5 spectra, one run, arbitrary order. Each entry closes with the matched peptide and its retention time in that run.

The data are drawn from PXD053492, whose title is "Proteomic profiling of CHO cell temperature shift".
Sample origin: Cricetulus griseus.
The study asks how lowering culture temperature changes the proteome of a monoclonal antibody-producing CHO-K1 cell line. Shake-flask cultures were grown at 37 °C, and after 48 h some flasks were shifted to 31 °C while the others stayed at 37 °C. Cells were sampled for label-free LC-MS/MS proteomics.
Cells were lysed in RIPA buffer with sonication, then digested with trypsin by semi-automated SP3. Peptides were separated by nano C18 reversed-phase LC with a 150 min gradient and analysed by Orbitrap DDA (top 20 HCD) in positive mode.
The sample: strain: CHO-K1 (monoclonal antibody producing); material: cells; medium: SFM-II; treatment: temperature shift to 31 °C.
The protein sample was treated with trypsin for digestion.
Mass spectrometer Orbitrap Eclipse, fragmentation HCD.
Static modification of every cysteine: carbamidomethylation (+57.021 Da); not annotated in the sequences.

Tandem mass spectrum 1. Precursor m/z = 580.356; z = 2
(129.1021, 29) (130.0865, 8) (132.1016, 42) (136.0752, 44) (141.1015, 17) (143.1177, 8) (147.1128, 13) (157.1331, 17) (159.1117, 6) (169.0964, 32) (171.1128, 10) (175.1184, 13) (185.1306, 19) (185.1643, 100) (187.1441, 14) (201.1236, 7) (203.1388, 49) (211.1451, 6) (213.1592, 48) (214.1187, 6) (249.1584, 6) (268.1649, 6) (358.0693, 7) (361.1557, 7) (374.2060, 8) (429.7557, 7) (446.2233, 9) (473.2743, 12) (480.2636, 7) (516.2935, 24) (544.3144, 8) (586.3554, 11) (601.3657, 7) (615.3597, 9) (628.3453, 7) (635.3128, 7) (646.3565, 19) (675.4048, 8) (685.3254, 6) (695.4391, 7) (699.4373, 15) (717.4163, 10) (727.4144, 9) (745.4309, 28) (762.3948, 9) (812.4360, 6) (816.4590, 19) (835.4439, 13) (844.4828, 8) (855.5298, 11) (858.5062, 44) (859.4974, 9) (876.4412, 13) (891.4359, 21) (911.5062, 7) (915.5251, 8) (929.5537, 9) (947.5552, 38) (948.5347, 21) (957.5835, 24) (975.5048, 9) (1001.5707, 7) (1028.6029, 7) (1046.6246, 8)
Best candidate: IVGSKPLYVAL (confidence 0.99)
Ions assigned:
(129.1021, 29)[?] (130.0865, 8)[?] (132.1016, 42)[y1] (136.0752, 44)[imm Y] (141.1015, 17)[?] (143.1177, 8)[VA-CO internal] (147.1128, 13)[?] (157.1331, 17)[?] (159.1117, 6)[?] (169.0964, 32)[?] (171.1128, 10)[VA internal] (175.1184, 13)[?] (185.1306, 19)[?] (185.1643, 100)[a2] (187.1441, 14)[?] (201.1236, 7)[?] (203.1388, 49)[y2] (211.1451, 6)[PL internal] (213.1592, 48)[b2] (214.1187, 6)[?] (249.1584, 6)[?] (268.1649, 6)[?] (358.0693, 7)[?] (361.1557, 7)[?] (374.2060, 8)[PLY internal] (429.7557, 7)[b8^2+] (446.2233, 9)[?] (473.2743, 12)[PLYV internal] (480.2636, 7)[?] (516.2935, 24)[?] (544.3144, 8)[PLYVA internal] (586.3554, 11)[?] (601.3657, 7)[?] (615.3597, 9)[?] (628.3453, 7)[?] (635.3128, 7)[?] (646.3565, 19)[?] (675.4048, 8)[y6] (685.3254, 6)[?] (695.4391, 7)[b7] (699.4373, 15)[?] (717.4163, 10)[?] (727.4144, 9)[?] (745.4309, 28)[?] (762.3948, 9)[?] (812.4360, 6)[?] (816.4590, 19)[?] (835.4439, 13)[?] (844.4828, 8)[?] (855.5298, 11)[?] (858.5062, 44)[b8] (859.4974, 9)[?] (876.4412, 13)[?] (891.4359, 21)[?] (911.5062, 7)[?] (915.5251, 8)[?] (929.5537, 9)[y9-H2O] (947.5552, 38)[y9] (948.5347, 21)[?] (957.5835, 24)[b9] (975.5048, 9)[?] (1001.5707, 7)[?] (1028.6029, 7)[b10] (1046.6246, 8)[y10]
Eluted at 81.9 min

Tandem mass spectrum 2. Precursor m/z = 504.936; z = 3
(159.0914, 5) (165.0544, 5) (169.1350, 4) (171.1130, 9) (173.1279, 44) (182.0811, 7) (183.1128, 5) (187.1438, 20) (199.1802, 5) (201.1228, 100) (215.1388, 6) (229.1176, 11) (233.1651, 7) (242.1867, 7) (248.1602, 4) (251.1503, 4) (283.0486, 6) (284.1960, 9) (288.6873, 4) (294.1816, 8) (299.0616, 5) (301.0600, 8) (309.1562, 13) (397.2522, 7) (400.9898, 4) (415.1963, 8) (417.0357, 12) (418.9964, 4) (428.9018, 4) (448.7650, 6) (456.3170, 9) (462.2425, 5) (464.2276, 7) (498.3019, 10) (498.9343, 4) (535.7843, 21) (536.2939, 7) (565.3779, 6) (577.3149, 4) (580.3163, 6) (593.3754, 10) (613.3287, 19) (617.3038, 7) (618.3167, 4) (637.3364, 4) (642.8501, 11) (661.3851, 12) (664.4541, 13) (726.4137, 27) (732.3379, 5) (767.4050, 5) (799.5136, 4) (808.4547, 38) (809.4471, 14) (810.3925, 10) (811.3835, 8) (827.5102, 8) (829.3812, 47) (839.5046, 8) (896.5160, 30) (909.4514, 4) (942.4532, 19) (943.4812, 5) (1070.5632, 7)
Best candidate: DLTIKLPDGHEFK (confidence 0.99)
Ions assigned:
(159.0914, 5)[?] (165.0544, 5)[?] (169.1350, 4)[?] (171.1130, 9)[?] (173.1279, 44)[?] (182.0811, 7)[?] (183.1128, 5)[?] (187.1438, 20)[LT-CO internal] (199.1802, 5)[?] (201.1228, 100)[a2] (215.1388, 6)[LT internal] (229.1176, 11)[b2] (233.1651, 7)[?] (242.1867, 7)[IK internal] (248.1602, 4)[?] (251.1503, 4)[?] (283.0486, 6)[?] (284.1960, 9)[?] (288.6873, 4)[?] (294.1816, 8)[y2] (299.0616, 5)[?] (301.0600, 8)[?] (309.1562, 13)[y5^2+] (397.2522, 7)[?] (400.9898, 4)[?] (415.1963, 8)[y7^2+] (417.0357, 12)[?] (418.9964, 4)[?] (428.9018, 4)[y11^3+] (448.7650, 6)[?] (456.3170, 9)[LTIK internal] (462.2425, 5)[?] (464.2276, 7)[?] (498.3019, 10)[?] (498.9343, 4)[precursor-H2O^3+] (535.7843, 21)[y9^2+] (536.2939, 7)[?] (565.3779, 6)[?] (577.3149, 4)[?] (580.3163, 6)[?] (593.3754, 10)[?] (613.3287, 19)[?] (617.3038, 7)[y5] (618.3167, 4)[?] (637.3364, 4)[?] (642.8501, 11)[y11^2+] (661.3851, 12)[?] (664.4541, 13)[?] (726.4137, 27)[?] (732.3379, 5)[y6] (767.4050, 5)[?] (799.5136, 4)[?] (808.4547, 38)[?] (809.4471, 14)[?] (810.3925, 10)[?] (811.3835, 8)[y7-H2O] (827.5102, 8)[?] (829.3812, 47)[y7] (839.5046, 8)[?] (896.5160, 30)[b8] (909.4514, 4)[?] (942.4532, 19)[?] (943.4812, 5)[?] (1070.5632, 7)[y9]
Eluted at 77.1 min

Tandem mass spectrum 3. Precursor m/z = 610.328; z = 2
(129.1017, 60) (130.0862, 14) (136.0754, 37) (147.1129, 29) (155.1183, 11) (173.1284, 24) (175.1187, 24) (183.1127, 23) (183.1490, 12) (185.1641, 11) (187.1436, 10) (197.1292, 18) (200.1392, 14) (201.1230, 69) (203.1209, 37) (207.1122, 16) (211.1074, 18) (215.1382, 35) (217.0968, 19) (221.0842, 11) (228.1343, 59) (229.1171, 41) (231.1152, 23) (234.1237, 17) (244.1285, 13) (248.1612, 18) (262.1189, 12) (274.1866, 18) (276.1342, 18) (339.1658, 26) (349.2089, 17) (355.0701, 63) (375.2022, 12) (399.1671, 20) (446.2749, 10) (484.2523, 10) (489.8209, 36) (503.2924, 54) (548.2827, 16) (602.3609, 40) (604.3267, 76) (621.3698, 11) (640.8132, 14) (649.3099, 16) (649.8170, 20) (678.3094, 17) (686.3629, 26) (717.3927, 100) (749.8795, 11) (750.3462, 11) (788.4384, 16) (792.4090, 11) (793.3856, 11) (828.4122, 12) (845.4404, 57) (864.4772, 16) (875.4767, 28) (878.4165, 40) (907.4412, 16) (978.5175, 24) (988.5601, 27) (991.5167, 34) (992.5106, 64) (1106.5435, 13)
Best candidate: LNFQDVGLSAR (confidence 0.90)
Ions assigned:
(129.1017, 60)[?] (130.0862, 14)[?] (136.0754, 37)[?] (147.1129, 29)[?] (155.1183, 11)[?] (173.1284, 24)[?] (175.1187, 24)[y1] (183.1127, 23)[?] (183.1490, 12)[?] (185.1641, 11)[?] (187.1436, 10)[?] (197.1292, 18)[?] (200.1392, 14)[a2] (201.1230, 69)[?] (203.1209, 37)[?] (207.1122, 16)[?] (211.1074, 18)[b2-NH3] (215.1382, 35)[?] (217.0968, 19)[?] (221.0842, 11)[?] (228.1343, 59)[b2] (229.1171, 41)[?] (231.1152, 23)[?] (234.1237, 17)[?] (244.1285, 13)[?] (248.1612, 18)[?] (262.1189, 12)[?] (274.1866, 18)[?] (276.1342, 18)[?] (339.1658, 26)[?] (349.2089, 17)[?] (355.0701, 63)[?] (375.2022, 12)[b3] (399.1671, 20)[?] (446.2749, 10)[y4] (484.2523, 10)[?] (489.8209, 36)[?] (503.2924, 54)[y5] (548.2827, 16)[?] (602.3609, 40)[y6] (604.3267, 76)[?] (621.3698, 11)[?] (640.8132, 14)[?] (649.3099, 16)[?] (649.8170, 20)[?] (678.3094, 17)[?] (686.3629, 26)[?] (717.3927, 100)[y7] (749.8795, 11)[?] (750.3462, 11)[?] (788.4384, 16)[?] (792.4090, 11)[?] (793.3856, 11)[?] (828.4122, 12)[y8-NH3] (845.4404, 57)[y8] (864.4772, 16)[?] (875.4767, 28)[?] (878.4165, 40)[?] (907.4412, 16)[?] (978.5175, 24)[?] (988.5601, 27)[?] (991.5167, 34)[?] (992.5106, 64)[y9] (1106.5435, 13)[y10]
Eluted at 79.2 min

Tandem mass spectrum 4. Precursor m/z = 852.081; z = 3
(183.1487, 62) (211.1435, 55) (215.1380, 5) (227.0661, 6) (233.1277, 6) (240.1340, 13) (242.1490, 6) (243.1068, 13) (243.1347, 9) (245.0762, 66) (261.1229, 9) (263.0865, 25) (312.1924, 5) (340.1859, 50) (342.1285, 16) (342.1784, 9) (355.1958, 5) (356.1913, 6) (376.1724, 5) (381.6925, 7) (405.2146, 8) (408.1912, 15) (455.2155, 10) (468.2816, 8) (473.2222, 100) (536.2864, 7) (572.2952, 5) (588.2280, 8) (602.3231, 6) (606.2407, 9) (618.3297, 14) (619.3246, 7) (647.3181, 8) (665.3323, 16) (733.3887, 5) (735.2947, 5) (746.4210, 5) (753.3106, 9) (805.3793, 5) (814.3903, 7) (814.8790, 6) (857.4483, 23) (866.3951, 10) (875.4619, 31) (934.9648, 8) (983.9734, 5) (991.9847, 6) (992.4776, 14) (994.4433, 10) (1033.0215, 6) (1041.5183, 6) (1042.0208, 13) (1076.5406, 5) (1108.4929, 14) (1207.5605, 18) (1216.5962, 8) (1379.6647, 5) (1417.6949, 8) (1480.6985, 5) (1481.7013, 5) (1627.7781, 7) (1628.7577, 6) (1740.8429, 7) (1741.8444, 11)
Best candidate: EKPYFPIPEDYTFIQNVPLED (confidence 0.99)
Ions assigned:
(183.1487, 62)[PI-CO internal] (211.1435, 55)[PI internal] (215.1380, 5)[LE-CO internal] (227.0661, 6)[?] (233.1277, 6)[PY-CO internal] (240.1340, 13)[b2-H2O] (242.1490, 6)[IQ internal] (243.1068, 13)[?] (243.1347, 9)[LE internal] (245.0762, 66)[y2-H2O] (261.1229, 9)[PY internal] (263.0865, 25)[y2] (312.1924, 5)[?] (340.1859, 50)[IPE internal] (342.1285, 16)[PED internal] (342.1784, 9)[QNV internal] (355.1958, 5)[b3] (356.1913, 6)[IQN internal] (376.1724, 5)[y3] (381.6925, 7)[b6^2+] (405.2146, 8)[?] (408.1912, 15)[PYF internal] (455.2155, 10)[y4-H2O] (468.2816, 8)[?] (473.2222, 100)[y4] (536.2864, 7)[KPYF internal] (572.2952, 5)[y5] (588.2280, 8)[?] (602.3231, 6)[?] (606.2407, 9)[PEDYT internal] (618.3297, 14)[PYFPI internal] (619.3246, 7)[?] (647.3181, 8)[b5-H2O] (665.3323, 16)[b5] (733.3887, 5)[?] (735.2947, 5)[?] (746.4210, 5)[?] (753.3106, 9)[PEDYTF internal] (805.3793, 5)[b13-H2O^2+] (814.3903, 7)[y7] (814.8790, 6)[?] (857.4483, 23)[b7-H2O] (866.3951, 10)[?] (875.4619, 31)[b7] (934.9648, 8)[b15^2+] (983.9734, 5)[?] (991.9847, 6)[b16^2+] (992.4776, 14)[b16^2+ isotope] (994.4433, 10)[?] (1033.0215, 6)[b17-NH3^2+] (1041.5183, 6)[b17^2+] (1042.0208, 13)[b17^2+ isotope] (1076.5406, 5)[?] (1108.4929, 14)[?] (1207.5605, 18)[?] (1216.5962, 8)[b10] (1379.6647, 5)[b11] (1417.6949, 8)[?] (1480.6985, 5)[b12] (1481.7013, 5)[b12 isotope] (1627.7781, 7)[b13] (1628.7577, 6)[?] (1740.8429, 7)[b14] (1741.8444, 11)[b14 isotope]
Eluted at 131.2 min

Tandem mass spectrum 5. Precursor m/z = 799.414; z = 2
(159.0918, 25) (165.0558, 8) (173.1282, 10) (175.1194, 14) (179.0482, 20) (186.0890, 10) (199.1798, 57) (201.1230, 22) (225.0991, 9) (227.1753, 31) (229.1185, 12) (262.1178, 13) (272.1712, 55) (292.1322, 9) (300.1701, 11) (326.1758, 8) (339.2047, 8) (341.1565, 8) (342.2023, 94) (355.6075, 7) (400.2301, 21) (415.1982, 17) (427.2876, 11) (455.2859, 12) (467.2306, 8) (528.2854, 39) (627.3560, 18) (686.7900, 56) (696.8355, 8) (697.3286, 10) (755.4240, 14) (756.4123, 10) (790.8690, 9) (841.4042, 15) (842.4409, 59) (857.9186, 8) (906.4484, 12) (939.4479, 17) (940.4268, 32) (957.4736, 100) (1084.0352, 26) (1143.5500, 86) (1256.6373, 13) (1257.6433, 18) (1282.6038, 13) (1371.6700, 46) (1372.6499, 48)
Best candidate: LIDLWDSQVQQPR (confidence 0.99)
Ions assigned:
(159.0918, 25)[imm W] (165.0558, 8)[?] (173.1282, 10)[?] (175.1194, 14)[y1] (179.0482, 20)[?] (186.0890, 10)[?] (199.1798, 57)[a2] (201.1230, 22)[ID-CO internal] (225.0991, 9)[?] (227.1753, 31)[b2] (229.1185, 12)[ID internal] (262.1178, 13)[?] (272.1712, 55)[y2] (292.1322, 9)[?] (300.1701, 11)[LW internal] (326.1758, 8)[?] (339.2047, 8)[?] (341.1565, 8)[?] (342.2023, 94)[b3] (355.6075, 7)[?] (400.2301, 21)[y3] (415.1982, 17)[DLW internal] (427.2876, 11)[a4] (455.2859, 12)[b4] (467.2306, 8)[?] (528.2854, 39)[y4] (627.3560, 18)[y5] (686.7900, 56)[?] (696.8355, 8)[?] (697.3286, 10)[?] (755.4240, 14)[?] (756.4123, 10)[?] (790.8690, 9)[?] (841.4042, 15)[?] (842.4409, 59)[y7] (857.9186, 8)[?] (906.4484, 12)[?] (939.4479, 17)[?] (940.4268, 32)[?] (957.4736, 100)[y8] (1084.0352, 26)[?] (1143.5500, 86)[y9] (1256.6373, 13)[y10] (1257.6433, 18)[y10 isotope] (1282.6038, 13)[?] (1371.6700, 46)[y11] (1372.6499, 48)[?]
Eluted at 93.5 min